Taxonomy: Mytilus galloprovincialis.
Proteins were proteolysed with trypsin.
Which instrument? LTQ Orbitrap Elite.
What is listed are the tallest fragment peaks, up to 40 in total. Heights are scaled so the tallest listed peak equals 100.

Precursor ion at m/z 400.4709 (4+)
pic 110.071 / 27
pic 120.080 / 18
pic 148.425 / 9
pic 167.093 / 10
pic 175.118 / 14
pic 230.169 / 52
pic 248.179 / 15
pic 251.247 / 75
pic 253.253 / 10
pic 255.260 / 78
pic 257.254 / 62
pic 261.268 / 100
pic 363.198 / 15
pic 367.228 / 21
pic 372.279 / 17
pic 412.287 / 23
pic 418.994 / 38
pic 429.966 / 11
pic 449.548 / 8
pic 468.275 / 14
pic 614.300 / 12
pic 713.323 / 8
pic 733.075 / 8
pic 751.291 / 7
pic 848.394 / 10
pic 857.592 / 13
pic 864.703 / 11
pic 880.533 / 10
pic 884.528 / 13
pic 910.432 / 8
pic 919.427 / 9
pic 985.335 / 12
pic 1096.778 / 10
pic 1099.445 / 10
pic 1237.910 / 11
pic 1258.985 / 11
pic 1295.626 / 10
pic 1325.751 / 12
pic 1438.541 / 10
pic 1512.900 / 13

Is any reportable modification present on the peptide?
Yes. The peptide carries the following: a TMT 6/10/11-plex tag on the N-terminus.

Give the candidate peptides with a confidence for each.
[+229.1629]-HTIVASFNHSTR, 99%

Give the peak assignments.
175.118 -> y1 | 363.198 -> y3 | 614.300 -> y5 | 848.394 -> y7 | 919.427 -> y8 | 367.228 -> b1 | 468.275 -> b2 | 110.071 -> imm H | 120.080 -> imm F | 230.169 -> cleaved tag

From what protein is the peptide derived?
EF-hand domain-containing protein (MGAL_10B077655, A0A8B6E1Q4), residues 73 to 84 (not unique: other genes encoding it, 2).

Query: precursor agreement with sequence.
Expected m/z 400.4705; deviation +1.1 ppm.

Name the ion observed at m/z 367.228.
The ion b1 gives the peak at m/z 367.228; it corresponds to the first residue (H), charge 1+.